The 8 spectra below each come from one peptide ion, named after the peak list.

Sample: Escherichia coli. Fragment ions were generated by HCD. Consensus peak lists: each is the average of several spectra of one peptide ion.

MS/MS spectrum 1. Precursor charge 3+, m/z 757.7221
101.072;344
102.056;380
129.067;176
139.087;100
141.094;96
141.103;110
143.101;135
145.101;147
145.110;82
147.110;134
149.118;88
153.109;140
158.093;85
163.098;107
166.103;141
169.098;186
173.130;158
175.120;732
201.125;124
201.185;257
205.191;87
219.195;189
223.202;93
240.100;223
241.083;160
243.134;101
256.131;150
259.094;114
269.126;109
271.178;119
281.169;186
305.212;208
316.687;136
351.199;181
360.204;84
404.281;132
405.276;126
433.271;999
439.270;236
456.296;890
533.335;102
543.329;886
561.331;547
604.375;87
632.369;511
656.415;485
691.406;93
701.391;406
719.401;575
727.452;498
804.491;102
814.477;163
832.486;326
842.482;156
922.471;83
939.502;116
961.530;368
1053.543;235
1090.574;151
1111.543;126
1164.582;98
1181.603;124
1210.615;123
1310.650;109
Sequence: [+304.2054]-Q[-17.0265]QASLEEQNNDALSPAIR
Estimated confidence: 90%
Other candidates: -
Modifications: an iTRAQ 8-plex tag on the N-terminus and cyclisation to pyroglutamate on Q1; Monoisotopic mass: 2270.1446 Da; Protein match: Dihydrolipoyllysine-residue succinyltransferase component of 2-oxoglutarate dehydrogenase complex (sucB, P0AFG6)
Matched peaks: 101.072: imm. Q | 102.056: imm. E | 158.093: y1-NH3 | 175.120: y1 | 256.131: internal SPA | 271.178: y2-NH3 | 305.212: tag ion | 439.270: y4-NH3 | 456.296: y4 | 543.329: y5 | 656.415: y6 | 727.452: y7 | 842.482: y8 | 939.502: y9-NH3 | 1053.543: y10-NH3 | 1181.603: y11-NH3 | 1310.650: y12-NH3

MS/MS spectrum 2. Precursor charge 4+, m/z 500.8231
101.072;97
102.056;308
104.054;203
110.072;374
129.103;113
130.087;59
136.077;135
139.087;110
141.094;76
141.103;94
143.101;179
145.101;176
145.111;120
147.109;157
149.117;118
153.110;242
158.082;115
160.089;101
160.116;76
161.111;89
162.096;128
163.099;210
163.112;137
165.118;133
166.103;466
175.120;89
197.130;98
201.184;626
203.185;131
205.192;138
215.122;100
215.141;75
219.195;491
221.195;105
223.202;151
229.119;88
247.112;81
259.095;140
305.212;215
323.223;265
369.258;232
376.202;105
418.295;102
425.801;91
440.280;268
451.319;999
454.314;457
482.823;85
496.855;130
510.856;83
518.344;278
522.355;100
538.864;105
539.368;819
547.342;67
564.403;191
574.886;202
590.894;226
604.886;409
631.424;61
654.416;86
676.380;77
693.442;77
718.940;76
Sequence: [+304.2054]-K[+304.2054]LGIGMVEIK[+304.2054]
Estimated confidence: 99%
Other candidates: -
Modifications: an iTRAQ 8-plex tag on the N-terminus, an iTRAQ 8-plex tag on K1 and an iTRAQ 8-plex tag on K10; Monoisotopic mass: 1999.2632 Da; Protein match: Phosphoglycerol transferase I (mdoB, P39401)
Matched peaks: 102.056: imm. E | 104.054: imm. M | 305.212: tag ion | 369.258: b1++ | 425.801: b2++ | 451.319: y1 | 454.314: b3++ | 510.856: b4++ | 539.368: b5++ | 547.342: y7++ | 564.403: y2 | 604.886: b6++ | 654.416: b7++ | 693.442: y3 | 718.940: b8++

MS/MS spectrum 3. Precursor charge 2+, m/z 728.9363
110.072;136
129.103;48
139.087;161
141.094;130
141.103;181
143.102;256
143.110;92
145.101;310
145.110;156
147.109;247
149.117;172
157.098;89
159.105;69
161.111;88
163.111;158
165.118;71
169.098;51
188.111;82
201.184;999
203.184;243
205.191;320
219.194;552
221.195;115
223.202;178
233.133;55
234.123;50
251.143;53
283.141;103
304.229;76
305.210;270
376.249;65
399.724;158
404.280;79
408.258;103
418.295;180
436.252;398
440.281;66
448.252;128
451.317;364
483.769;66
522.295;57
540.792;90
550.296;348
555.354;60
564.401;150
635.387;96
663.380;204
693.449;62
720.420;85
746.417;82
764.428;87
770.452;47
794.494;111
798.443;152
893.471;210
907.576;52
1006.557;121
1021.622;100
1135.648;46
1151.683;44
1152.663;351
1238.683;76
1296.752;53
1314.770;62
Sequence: [+304.2054]-MNLTELK[+304.2054]
Estimated confidence: 99%
Other candidates: -
Modifications: an iTRAQ 8-plex tag on the N-terminus and an iTRAQ 8-plex tag on K7; Monoisotopic mass: 1455.8581 Da; Protein match: Transcription termination factor Rho (rho, P0AG30)
Matched peaks: 305.210: tag ion | 408.258: a1 | 436.252: b1 | 451.317: y1 | 550.296: b2 | 564.401: y2 | 635.387: a3 | 663.380: b3 | 693.449: y3 | 720.420: precursor-NH3++ | 746.417: b4-H2O | 764.428: b4 | 794.494: y4 | 893.471: b5 | 907.576: y5 | 1006.557: b6 | 1021.622: y6

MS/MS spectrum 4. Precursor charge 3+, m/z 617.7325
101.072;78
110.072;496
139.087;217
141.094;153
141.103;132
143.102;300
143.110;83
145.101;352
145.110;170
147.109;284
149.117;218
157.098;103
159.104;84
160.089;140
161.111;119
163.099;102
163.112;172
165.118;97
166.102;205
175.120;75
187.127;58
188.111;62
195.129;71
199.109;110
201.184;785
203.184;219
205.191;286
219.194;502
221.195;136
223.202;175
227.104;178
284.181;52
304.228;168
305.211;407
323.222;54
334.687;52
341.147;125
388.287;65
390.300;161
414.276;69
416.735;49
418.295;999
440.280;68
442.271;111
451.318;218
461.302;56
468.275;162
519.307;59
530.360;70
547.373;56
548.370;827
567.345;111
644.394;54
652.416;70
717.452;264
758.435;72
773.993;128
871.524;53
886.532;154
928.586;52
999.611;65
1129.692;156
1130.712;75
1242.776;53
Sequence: [+304.2054]-LPENLK[+304.2054]PK[+304.2054]
Estimated confidence: 99%
Other candidates: -
Modifications: an iTRAQ 8-plex tag on the N-terminus, an iTRAQ 8-plex tag on K6 and an iTRAQ 8-plex tag on K8; Monoisotopic mass: 1850.1757 Da; Protein match: Glucokinase (glk, P0A6V8)
Matched peaks: 305.211: tag ion | 341.147: internal PEN | 390.300: a1 | 418.295: b1 | 451.318: y1 | 530.360: y2-H2O | 547.373: y4++ | 548.370: y2 | 644.394: b3 | 652.416: b6++ | 717.452: y7++ | 758.435: b4 | 871.524: b5 | 886.532: internal PENLK[+304.2054]

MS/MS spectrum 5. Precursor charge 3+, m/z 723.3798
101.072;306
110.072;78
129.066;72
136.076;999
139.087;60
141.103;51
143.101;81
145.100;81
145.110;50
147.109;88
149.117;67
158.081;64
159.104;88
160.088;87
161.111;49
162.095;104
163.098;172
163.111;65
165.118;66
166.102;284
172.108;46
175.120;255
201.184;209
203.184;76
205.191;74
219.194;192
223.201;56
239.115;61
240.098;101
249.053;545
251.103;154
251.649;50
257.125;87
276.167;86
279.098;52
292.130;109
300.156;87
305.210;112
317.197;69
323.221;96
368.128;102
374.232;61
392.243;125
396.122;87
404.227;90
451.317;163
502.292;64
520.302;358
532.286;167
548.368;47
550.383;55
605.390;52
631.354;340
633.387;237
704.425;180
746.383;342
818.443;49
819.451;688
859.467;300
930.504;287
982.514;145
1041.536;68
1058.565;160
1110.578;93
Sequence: [+304.2054]-SQLADYQQALDVQQTR
Estimated confidence: 99%
Other candidates: -
Modifications: an iTRAQ 8-plex tag on the N-terminus; Monoisotopic mass: 2167.1176 Da; Protein match: Chromosome partition protein MukB (mukB, P22523)
Matched peaks: 101.072: imm. Q | 136.076: imm. Y | 175.120: y1 | 251.103: internal DY-CO | 257.125: internal QQ | 276.167: y2 | 279.098: internal DY | 292.130: internal YQ | 300.156: internal LAD | 305.210: tag ion | 392.243: b1 | 404.227: y3 | 502.292: b2-H2O | 520.302: b2 | 532.286: y4 | 605.390: a3 | 631.354: y5 | 633.387: b3 | 704.425: b4 | 746.383: y6 | 819.451: b5 | 859.467: y7 | 930.504: y8 | 982.514: b6 | 1041.536: y9-NH3 | 1058.565: y9 | 1110.578: b7

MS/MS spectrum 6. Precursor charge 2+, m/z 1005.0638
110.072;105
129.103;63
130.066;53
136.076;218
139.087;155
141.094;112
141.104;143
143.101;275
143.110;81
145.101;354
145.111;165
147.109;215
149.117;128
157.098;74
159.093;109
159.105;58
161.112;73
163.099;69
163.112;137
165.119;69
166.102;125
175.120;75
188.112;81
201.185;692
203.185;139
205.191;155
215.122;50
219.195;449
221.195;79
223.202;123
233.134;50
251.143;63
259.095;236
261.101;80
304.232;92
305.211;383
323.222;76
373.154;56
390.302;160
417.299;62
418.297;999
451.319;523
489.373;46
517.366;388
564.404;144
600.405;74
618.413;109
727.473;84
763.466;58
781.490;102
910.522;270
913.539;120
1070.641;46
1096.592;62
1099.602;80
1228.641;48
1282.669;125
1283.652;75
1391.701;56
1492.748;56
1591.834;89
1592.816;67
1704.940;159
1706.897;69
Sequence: [+304.2054]-IVTYEWGEYLK[+304.2054]
Estimated confidence: 99%
Other candidates: -
Modifications: an iTRAQ 8-plex tag on the N-terminus and an iTRAQ 8-plex tag on K11; Monoisotopic mass: 2008.1131 Da; Protein match: Dipeptide-binding protein (dppA, P23847)
Matched peaks: 136.076: imm. Y | 159.093: imm. W | 305.211: tag ion | 373.154: internal EWG | 390.302: a1 | 418.297: b1 | 451.319: y1 | 489.373: a2 | 517.366: b2 | 564.404: y2 | 600.405: b3-H2O | 618.413: b3 | 727.473: y3 | 763.466: b4-H2O | 781.490: b4 | 910.522: b5 | 913.539: y5 | 1096.592: b6 | 1099.602: y6 | 1228.641: y7 | 1282.669: b8 | 1283.652: b8 isotope | 1391.701: y8 | 1492.748: y9 | 1591.834: y10 | 1592.816: y10 isotope

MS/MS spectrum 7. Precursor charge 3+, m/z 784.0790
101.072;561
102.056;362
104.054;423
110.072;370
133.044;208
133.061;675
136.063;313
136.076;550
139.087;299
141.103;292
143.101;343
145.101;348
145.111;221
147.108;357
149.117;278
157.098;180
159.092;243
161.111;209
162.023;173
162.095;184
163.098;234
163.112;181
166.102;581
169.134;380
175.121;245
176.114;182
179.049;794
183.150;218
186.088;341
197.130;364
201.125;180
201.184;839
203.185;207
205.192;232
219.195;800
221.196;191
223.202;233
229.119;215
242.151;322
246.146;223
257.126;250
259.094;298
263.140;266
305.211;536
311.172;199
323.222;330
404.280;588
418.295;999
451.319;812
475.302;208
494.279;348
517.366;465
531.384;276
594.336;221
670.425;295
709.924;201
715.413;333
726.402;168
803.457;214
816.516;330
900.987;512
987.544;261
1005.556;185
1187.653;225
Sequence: [+304.2054]-VIGNDTTVTMAAEAGQLQLN
Estimated confidence: 90%
Other candidates: -
Modifications: an iTRAQ 8-plex tag on the N-terminus; Monoisotopic mass: 2349.2153 Da; Protein match: Aspartate ammonia-lyase (aspA, P0AC38)
Matched peaks: 101.072: imm. Q | 102.056: imm. E | 104.054: imm. M | 133.061: y1 | 229.119: y2-NH3 | 246.146: y2 | 305.211: tag ion | 404.280: b1 | 517.366: b2 | 670.425: b4-H2O | 803.457: b5 | 987.544: b7-H2O | 1005.556: b7 | 1187.653: b9-H2O

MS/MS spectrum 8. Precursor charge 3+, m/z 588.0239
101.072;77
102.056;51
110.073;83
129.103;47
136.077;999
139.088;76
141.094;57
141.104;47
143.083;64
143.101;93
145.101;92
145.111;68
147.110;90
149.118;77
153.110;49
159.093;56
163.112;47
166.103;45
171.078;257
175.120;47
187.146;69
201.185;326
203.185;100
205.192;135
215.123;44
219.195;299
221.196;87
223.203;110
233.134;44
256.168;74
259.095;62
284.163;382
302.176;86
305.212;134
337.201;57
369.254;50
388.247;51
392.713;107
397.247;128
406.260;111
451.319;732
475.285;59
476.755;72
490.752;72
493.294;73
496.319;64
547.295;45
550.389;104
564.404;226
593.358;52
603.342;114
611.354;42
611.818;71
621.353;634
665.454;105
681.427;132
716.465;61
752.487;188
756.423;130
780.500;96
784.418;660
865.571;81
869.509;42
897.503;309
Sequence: [+304.2054]-TSQYLLSTLK[+304.2054]
Estimated confidence: 99%
Other candidates: -
Modifications: an iTRAQ 8-plex tag on the N-terminus and an iTRAQ 8-plex tag on K10; Monoisotopic mass: 1761.0498 Da; Protein match: Proline--tRNA ligase (proS, P16659)
Matched peaks: 101.072: imm. Q | 136.077: imm. Y | 284.163: internal LST-H2O | 302.176: internal LST | 305.212: tag ion | 406.260: b1 | 451.319: y1 | 475.285: b2-H2O | 493.294: b2 | 564.404: y2 | 593.358: a3 | 603.342: b3-H2O | 621.353: b3 | 665.454: y3 | 752.487: y4 | 756.423: a4 | 784.418: b4 | 865.571: y5 | 869.509: a5 | 897.503: b5